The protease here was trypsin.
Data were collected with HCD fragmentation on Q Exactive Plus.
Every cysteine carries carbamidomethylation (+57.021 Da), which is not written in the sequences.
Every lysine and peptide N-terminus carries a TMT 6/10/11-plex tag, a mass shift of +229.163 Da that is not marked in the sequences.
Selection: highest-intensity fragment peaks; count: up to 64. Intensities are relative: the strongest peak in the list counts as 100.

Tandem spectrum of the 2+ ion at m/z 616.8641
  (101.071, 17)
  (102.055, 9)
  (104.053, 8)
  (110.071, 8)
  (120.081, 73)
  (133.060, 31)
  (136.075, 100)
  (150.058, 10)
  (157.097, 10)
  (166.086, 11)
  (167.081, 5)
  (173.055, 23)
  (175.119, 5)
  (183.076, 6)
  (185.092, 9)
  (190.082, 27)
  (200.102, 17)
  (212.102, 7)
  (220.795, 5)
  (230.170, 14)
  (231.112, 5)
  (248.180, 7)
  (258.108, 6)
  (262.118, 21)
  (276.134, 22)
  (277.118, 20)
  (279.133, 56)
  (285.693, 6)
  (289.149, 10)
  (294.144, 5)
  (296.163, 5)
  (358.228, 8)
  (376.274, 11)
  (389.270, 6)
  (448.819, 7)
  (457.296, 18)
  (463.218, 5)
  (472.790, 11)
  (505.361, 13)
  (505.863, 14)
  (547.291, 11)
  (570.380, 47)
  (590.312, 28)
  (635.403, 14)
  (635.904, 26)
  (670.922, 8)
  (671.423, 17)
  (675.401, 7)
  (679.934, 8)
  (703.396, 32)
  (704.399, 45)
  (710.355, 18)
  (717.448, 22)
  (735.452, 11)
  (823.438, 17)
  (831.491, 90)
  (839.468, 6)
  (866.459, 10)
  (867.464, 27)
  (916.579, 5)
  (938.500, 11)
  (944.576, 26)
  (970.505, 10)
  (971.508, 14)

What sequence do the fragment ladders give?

The precursor at m/z 616.8641 with charge 2+ has a neutral mass of 1231.714 Da.

The y-ion series, read from the C-terminus, with a start of 19.018 (water plus a proton):
y1 133.060: +114.042 = N
y2 190.082: +57.022 = G
y3 289.149: +99.067 = V
Beyond the last y ion, up to the whole peptide (MH+): 943.57 = an open gap

b ions in order from the N-terminus, measured from a proton (1.007):
b1 358.228: +357.221 = Q with the terminal +229.16
b2 457.296: +99.068 = V
b3 570.380: +113.084 = L/I
b4 717.448: +147.068 = F
b5 831.491: +114.043 = N
b6 944.576: +113.085 = L/I
MH+ minus water minus the last b ion: 270.13 = tentatively N + R, order unknown

Peptide: QVLFNIVGN | calculated mass: 1231.713 Da. These steps cannot tell L from I.

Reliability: high, 99%
Fragment assignments:
101.071  imm(Q)
120.081  imm(F)
133.060  y1
173.055  y2-NH3
190.082  y2
230.170  tag ion
289.149  y3
358.228  b1
457.296  b2
570.380  b3
717.448  b4
831.491  b5
916.579  a6
944.576  b6